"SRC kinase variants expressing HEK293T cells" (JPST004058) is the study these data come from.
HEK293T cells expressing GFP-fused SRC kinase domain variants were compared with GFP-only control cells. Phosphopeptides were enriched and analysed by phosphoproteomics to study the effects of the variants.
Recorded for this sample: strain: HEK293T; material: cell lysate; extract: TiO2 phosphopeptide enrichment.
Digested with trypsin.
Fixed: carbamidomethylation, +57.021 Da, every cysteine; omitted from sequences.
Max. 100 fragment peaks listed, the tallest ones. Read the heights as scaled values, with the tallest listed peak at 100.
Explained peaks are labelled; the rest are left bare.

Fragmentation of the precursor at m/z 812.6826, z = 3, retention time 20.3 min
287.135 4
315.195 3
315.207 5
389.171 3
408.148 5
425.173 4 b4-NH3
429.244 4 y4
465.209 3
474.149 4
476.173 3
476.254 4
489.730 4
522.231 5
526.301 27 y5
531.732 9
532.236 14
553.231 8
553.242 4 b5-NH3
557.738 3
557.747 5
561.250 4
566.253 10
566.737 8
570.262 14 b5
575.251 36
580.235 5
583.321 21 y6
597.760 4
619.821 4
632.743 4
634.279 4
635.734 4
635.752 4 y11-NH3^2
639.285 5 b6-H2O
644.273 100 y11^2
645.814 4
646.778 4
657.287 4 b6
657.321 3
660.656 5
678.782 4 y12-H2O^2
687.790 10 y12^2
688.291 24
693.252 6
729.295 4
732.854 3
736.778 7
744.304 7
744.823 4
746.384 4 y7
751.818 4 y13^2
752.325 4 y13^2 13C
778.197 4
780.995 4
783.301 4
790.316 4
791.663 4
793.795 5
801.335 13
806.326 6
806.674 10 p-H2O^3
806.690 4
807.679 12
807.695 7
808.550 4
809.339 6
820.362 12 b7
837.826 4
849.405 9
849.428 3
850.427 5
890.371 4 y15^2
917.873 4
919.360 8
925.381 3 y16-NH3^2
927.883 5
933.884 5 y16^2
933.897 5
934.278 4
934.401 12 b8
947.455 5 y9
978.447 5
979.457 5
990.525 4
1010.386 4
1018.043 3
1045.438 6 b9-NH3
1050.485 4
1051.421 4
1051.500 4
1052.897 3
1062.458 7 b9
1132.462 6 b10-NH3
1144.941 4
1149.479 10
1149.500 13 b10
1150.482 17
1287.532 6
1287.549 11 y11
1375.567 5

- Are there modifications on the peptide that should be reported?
  The answer is yes: phosphorylation on Y12.

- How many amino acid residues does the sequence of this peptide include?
  Its length is 21 residues.

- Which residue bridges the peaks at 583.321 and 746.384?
  Between the peaks lies a gap of 163.063, matching tyrosine (Y), for which the residue mass is 163.063.

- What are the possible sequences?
  QGQQQSYNQSPY[Phospho]SNYGPPQGK
P(correct): 98%

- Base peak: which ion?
  The peak at m/z 644.273 is assigned to y11^2, which represents the last 11 residues (PYSNYGPPQGK), charge 2+.

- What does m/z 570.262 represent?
  mz=570.262; ion=b5; description=the first 5 residues (QGQQQ), charge 1+

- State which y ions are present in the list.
  y4, y5, y6, y7, y9, y11, y12, y13, y15 and y16.